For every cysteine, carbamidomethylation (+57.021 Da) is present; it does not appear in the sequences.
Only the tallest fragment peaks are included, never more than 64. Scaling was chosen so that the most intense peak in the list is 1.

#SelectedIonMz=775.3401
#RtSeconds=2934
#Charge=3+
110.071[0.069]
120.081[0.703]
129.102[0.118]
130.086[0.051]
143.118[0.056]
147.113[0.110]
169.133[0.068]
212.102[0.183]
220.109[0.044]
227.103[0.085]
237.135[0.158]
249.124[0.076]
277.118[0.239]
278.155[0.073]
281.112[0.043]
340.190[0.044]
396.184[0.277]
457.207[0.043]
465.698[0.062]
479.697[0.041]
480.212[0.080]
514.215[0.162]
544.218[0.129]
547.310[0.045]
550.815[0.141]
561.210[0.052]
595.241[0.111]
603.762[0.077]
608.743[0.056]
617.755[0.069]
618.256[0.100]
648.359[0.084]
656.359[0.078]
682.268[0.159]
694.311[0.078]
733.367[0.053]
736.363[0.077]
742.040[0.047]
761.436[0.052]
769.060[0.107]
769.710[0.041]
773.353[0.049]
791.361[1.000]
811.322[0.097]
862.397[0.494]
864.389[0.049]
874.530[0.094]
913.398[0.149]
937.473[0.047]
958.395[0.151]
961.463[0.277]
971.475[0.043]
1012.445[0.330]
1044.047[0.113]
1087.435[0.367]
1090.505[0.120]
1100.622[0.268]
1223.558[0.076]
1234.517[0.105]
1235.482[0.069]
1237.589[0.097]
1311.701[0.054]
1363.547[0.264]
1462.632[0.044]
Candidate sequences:
* AIKEAM(+31.99)DLGQQPDM(+15.99)FYCMK, 35%
* something else, 65%
Peaks accounted for: 120.081 = imm(F), 129.102 = y1-H2O, 130.086 = y1-NH3, 147.113 = y1, 278.155 = y2, 396.184 = b7^2, 618.256 = y9^2, 682.268 = y10^2, 773.353 = b7-H2O, 791.361 = b7, 862.397 = b15^2, 961.463 = b9, 1235.482 = y9, 1363.547 = y10

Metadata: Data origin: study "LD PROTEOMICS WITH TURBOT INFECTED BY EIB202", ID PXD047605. The specimen is from Scophthalmus maximus. Recorded for this sample: material: liver lipid droplets; time: 48 hours post-injection; treatment: PBS injection (control). Proteolysis: trypsin. The measurements used Q Exactive HF as the mass spectrometer and HCD for fragmentation.